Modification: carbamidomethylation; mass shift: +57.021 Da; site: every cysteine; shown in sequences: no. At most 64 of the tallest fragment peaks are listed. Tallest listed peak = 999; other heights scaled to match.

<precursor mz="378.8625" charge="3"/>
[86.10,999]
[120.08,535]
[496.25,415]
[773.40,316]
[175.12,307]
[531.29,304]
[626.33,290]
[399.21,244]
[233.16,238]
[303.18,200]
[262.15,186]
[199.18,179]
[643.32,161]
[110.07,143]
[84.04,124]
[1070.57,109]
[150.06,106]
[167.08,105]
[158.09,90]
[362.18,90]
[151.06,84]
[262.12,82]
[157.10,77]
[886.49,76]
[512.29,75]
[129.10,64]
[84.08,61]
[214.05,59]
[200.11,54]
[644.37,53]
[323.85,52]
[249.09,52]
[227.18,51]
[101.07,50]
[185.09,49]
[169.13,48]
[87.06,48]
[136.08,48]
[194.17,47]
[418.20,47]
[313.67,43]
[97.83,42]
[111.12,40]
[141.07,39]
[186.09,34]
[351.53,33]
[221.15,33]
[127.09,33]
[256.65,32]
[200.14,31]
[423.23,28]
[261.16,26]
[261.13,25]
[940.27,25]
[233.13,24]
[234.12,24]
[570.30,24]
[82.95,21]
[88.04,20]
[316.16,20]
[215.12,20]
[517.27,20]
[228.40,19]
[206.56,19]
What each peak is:
y1 175.12
y2 262.15
y3 399.21
y3²⁺ 200.11
y4 512.29
y4²⁺ 256.65
y5 626.33
y5²⁺ 313.67
y6 773.40
y7 886.49
y8²⁺ 517.27
b2 249.09
y1-NH3 158.09
b2-CH4SO 185.09
internal LF-CO 233.16
internal FN-CO 234.12
internal LF 261.16
internal FN 262.12
immonium L/I 86.10
immonium N 87.06
immonium H 110.07
immonium F 120.08
Rank 1: TM(ox)LFNIHSR (high)
Modifications: oxidation on M2; Chemical formula: C49H79N15O14S; Precursor mass error: +0.4 ppm; Share of listed intensity explained: 56%; Bonds covered: 8 of 8; Protein match: Glycerol kinase 2 (glpK2, Q51390); Location: 193-201; Order not shown by the fragments: none

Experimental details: Organism(s): Pseudomonas aeruginosa BWHPSA046. The sample: strain: PAO1; material: total cell lysate; extract: streptavidin enrichment of desthiobiotin-clicked proteins. Enzyme used for proteolysis: trypsin. Acquired on Q Exactive Plus. Fragment m/z values are singly charged equivalents where a charge could be assigned, and as recorded otherwise.